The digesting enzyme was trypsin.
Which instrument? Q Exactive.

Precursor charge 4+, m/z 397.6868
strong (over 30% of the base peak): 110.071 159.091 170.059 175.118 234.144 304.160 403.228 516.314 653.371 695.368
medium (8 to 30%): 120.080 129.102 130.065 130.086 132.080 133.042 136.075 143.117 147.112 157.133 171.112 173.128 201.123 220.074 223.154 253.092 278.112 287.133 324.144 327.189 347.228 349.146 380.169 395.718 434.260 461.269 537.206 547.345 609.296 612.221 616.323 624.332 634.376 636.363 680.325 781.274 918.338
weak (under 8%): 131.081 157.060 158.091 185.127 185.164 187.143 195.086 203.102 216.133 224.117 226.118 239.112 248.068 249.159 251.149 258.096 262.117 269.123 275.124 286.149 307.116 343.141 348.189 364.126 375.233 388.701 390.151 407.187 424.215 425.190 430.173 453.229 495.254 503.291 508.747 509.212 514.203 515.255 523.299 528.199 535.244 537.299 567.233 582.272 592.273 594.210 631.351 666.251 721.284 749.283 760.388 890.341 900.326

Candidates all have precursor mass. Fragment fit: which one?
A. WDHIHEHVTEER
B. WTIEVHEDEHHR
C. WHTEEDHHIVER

The answer is C, WHTEEDHHIVER. Matches (b and y ions) = 2 for A, 1 for B and 11 for C.

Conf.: 99%
Explained peaks: {"175.118": "y1", "304.160": "y2", "403.228": "y3", "516.314": "y4", "653.371": "y5", "327.189": "y5^2", "395.718": "y6^2", "453.229": "y7^2", "582.272": "y9^2", "324.144": "b2", "425.190": "b3", "158.091": "y1-NH3", "286.149": "y2-H2O", "287.133": "y2-NH3", "508.747": "y8-H2O^2", "390.151": "internal-DHH", "110.071": "imm(H)", "159.091": "imm(W)"}